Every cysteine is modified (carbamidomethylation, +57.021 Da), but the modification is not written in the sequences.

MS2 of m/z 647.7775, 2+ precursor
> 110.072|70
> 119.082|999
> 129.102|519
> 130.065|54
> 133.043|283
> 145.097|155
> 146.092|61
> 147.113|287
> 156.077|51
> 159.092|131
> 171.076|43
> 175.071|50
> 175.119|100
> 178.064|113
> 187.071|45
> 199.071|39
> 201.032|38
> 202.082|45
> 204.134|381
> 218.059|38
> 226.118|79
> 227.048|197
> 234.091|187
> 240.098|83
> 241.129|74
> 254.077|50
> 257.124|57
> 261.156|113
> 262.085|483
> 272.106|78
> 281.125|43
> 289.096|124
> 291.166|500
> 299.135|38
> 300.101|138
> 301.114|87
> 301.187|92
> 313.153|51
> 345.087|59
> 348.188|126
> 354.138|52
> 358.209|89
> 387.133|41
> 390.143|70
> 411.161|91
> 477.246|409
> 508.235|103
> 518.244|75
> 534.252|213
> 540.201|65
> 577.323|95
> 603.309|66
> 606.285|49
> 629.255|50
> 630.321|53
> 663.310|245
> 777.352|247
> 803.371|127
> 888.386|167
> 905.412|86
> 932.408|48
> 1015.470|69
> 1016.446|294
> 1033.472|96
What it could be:
#1 TCQQNGEWSGK (confidence 0.99)
Molecular formula: C52H79N17O20S | Mass error: -0.3 ppm | Intensity explained: 54% | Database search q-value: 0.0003 | Measured neutral mass: 1293.540 Da
Annotation:
> 110.072|70 <unknown>
> 119.082|999 <unknown>
> 129.102|519 <y1-H2O+>
> 130.065|54 <unknown>
> 133.043|283 <immonium C(cam)>
> 145.097|155 <unknown>
> 146.092|61 <unknown>
> 147.113|287 <y1+>
> 156.077|51 <unknown>
> 159.092|131 <immonium W>
> 171.076|43 <unknown>
> 175.071|50 <unknown>
> 175.119|100 <unknown>
> 178.064|113 <unknown>
> 187.071|45 <internal-GE>
> 199.071|39 <unknown>
> 201.032|38 <unknown>
> 202.082|45 <unknown>
> 204.134|381 <y2+>
> 218.059|38 <unknown>
> 226.118|79 <unknown>
> 227.048|197 <unknown>
> 234.091|187 <a2+>
> 240.098|83 <unknown>
> 241.129|74 <unknown>
> 254.077|50 <unknown>
> 257.124|57 <internal-QQ>
> 261.156|113 <unknown>
> 262.085|483 <b2+>
> 272.106|78 <unknown>
> 281.125|43 <unknown>
> 289.096|124 <internal-CQ>
> 291.166|500 <y3+>
> 299.135|38 <unknown>
> 300.101|138 <unknown>
> 301.114|87 <internal-NGE>
> 301.187|92 <unknown>
> 313.153|51 <unknown>
> 345.087|59 <unknown>
> 348.188|126 <unknown>
> 354.138|52 <unknown>
> 358.209|89 <unknown>
> 387.133|41 <unknown>
> 390.143|70 <b3+>
> 411.161|91 <unknown>
> 477.246|409 <y4+>
> 508.235|103 <y9-H2O++>
> 518.244|75 <unknown>
> 534.252|213 <unknown>
> 540.201|65 <unknown>
> 577.323|95 <unknown>
> 603.309|66 <unknown>
> 606.285|49 <y5+>
> 629.255|50 <unknown>
> 630.321|53 <unknown>
> 663.310|245 <y6+>
> 777.352|247 <y7+>
> 803.371|127 <unknown>
> 888.386|167 <y8-NH3+>
> 905.412|86 <y8+>
> 932.408|48 <unknown>
> 1015.470|69 <unknown>
> 1016.446|294 <y9-NH3+>
> 1033.472|96 <y9+>

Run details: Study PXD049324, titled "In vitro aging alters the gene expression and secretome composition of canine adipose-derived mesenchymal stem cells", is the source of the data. Taxonomy: Canis lupus familiaris. The sample: strain: adipose-derived mesenchymal stem cells; material: secretome (conditioned culture medium); health: healthy donor; medium: serum-free DMEM low glucose, 48 h; extract: TCA/deoxycholate protein precipitation, trypsin digest. Digestion protease: trypsin. The mass spectrometer used for acquisition was Q Exactive Plus.